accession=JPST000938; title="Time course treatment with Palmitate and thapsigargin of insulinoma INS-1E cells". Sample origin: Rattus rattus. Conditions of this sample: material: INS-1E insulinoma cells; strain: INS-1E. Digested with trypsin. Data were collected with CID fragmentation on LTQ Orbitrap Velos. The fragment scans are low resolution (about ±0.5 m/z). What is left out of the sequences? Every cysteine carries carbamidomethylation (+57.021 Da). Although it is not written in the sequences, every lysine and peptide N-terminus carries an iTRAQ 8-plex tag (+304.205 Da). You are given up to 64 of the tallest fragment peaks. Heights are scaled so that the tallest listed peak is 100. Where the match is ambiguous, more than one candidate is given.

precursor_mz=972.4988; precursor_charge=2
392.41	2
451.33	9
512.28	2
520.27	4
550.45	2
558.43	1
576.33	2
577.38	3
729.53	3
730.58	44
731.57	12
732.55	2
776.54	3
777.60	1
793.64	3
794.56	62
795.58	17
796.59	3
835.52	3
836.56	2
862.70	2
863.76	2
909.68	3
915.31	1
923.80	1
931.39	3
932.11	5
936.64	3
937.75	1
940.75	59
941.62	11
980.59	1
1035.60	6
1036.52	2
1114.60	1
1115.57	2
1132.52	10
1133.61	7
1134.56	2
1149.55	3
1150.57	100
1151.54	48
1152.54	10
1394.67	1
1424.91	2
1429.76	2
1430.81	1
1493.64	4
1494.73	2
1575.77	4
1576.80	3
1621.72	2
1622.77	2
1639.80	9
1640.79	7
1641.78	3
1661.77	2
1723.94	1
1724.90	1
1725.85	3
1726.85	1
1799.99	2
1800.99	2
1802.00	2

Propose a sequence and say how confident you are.
SQGSGNEADPM[Oxidation]VK (99%)

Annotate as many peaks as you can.
1150.57	b9
794.56	y4
1151.54	b9 isotope
795.58	y4 isotope
1132.52	b9-H2O
451.33	y1
1035.60	b8
1493.64	b12
520.27	b2
835.52	b6
936.64	a7
776.54	y4-H2O
909.68	y5
577.38	b3
1036.52	b8 isotope
1424.91	y11
1494.73	b12 isotope
836.56	b6 isotope
550.45	y2
1394.67	b11

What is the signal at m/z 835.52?
The peak at m/z 835.52 is the ion b6, which here means the first 6 residues (SQGSGN), charge 1+.

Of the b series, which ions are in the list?
b2, b3, b6, b8, b9, b11 and b12.